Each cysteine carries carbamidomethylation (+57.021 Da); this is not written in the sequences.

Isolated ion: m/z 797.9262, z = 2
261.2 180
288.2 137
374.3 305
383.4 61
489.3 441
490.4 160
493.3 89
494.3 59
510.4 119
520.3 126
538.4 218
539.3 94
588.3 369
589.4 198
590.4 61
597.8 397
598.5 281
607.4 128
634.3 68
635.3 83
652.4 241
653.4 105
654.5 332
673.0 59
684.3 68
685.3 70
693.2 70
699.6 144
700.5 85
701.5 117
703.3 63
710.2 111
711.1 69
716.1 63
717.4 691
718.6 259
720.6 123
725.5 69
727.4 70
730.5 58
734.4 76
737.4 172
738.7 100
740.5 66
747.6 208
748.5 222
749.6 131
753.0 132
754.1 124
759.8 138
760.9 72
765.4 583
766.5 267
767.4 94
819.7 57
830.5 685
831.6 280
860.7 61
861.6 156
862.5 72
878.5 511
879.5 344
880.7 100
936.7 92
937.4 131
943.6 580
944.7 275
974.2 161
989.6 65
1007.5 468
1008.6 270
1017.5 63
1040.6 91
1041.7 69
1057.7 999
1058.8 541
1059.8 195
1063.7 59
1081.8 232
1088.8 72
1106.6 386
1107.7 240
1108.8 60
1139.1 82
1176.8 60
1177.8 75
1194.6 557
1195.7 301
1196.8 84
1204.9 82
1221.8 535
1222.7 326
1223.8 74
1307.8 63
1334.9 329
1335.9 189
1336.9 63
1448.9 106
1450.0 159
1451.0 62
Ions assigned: 261.2: y2 +NK | 374.3: y3 +I | 489.3: y4 +D | 588.3: y5 +V | 717.4: y6 +E | 830.5: y7 +I | 943.6: y8 +L | 1057.7: y9 +N | 1194.6: y10 +H | 597.8: y10^2+ | 1307.8: y11 +I | 654.5: y11^2+ | 747.6: y13^2+ +GE | 288.2: b3 +TGE | 538.4: b5 +IH | 652.4: b6 +N | 765.4: b7 +L | 878.5: b8 +I | 1007.5: b9 +E | 1106.6: b10 +V | 1221.8: b11 +D | 1334.9: b12 +I | 1448.9: b13 +N | 1040.6: y9-NH3 | 1176.8: y10-H2O | 520.3: b5-H2O | 634.3: b6-H2O | 635.3: b6-NH3 | 748.5: b7-NH3 | 861.6: b8-NH3 | 989.6: b9-H2O | 737.4: a7 | 490.4: y4 M+1 | 539.3: b5 M+1 | 653.4: b6 M+1 | 718.6: y6 M+1 | 749.6: b7-NH3 M+1 | 766.5: b7 M+1 | 831.6: y7 M+1 | 862.5: b8-NH3 M+1 | 879.5: b8 M+1 | 944.7: y8 M+1 | 1008.6: b9 M+1 | 1041.7: y9-NH3 M+1 | 1058.8: y9 M+1 | 1107.7: b10 M+1 | 1195.7: y10 M+1 | 1222.7: b11 M+1 | 1335.9: b12 M+1
Candidate sequences:
* TGEIHNLIEVDINK - confident, 99%
PTMs: none; Monoisotopic mass: 1593.8362 Da; Explained intensity: 74%; Cleavages seen: 12 of 13; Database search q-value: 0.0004; Source protein: ABC transporter ATP binding protein (mhp611, Q5ZZU6); Location: 294-307; Species: Mesomycoplasma hyopneumoniae; Order taken from the database: G2-E3

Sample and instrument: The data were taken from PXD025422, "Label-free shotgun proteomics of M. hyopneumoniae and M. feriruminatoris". The study covers Mesomycoplasma hyopneumoniae 232 and Mycoplasma feriruminatoris. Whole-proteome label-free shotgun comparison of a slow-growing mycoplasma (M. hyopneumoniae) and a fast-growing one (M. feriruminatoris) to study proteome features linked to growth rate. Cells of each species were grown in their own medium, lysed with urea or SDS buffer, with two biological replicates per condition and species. Experimental condition: strain: 232; material: cells; medium: Hayflick medium without glucose with 0.5% sodium pyruvate; time: 48 h growth. enzyme=trypsin. Acquired on LTQ Orbitrap Velos with CID. Fragments were measured at unit resolution, so match them within 0.5 m/z.